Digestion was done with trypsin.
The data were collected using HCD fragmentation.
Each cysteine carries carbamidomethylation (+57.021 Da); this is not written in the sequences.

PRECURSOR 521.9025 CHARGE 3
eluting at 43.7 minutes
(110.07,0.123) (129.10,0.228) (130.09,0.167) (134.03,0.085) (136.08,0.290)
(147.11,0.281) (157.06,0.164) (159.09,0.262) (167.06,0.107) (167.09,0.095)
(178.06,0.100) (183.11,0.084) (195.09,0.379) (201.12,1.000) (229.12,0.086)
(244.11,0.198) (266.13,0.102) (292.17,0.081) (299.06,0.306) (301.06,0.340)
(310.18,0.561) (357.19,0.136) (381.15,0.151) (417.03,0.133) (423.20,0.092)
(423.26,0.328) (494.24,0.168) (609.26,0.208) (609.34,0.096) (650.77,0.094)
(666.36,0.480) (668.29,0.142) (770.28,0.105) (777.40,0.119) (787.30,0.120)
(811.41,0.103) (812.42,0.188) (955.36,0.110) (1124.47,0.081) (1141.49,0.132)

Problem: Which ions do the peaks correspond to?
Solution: [(147.11, "y1"), (310.18, "y2"), (423.26, "y3"), (609.34, "y4"), (666.36, "y5"), (1141.49, "y9"), (668.29, "y11^2"), (229.12, "b2"), (423.20, "b4"), (494.24, "b5"), (609.26, "b6"), (955.36, "b9"), (129.10, "y1-18"), (130.09, "y1-17"), (292.17, "y2-18"), (1124.47, "y9-17"), (201.12, "a2"), (167.09, "int. GH-28"), (195.09, "int. GH"), (244.11, "int. GW"), (266.13, "int. GHA"), (357.19, "int. GWL"), (381.15, "int. GHAD"), (110.07, "immonium H"), (136.08, "immonium Y"), (159.09, "immonium W")]

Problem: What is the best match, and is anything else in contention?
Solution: DLGHADCQ[+0.9840]GWLYK [99%]

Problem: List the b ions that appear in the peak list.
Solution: b2, b4, b5, b6 and b9.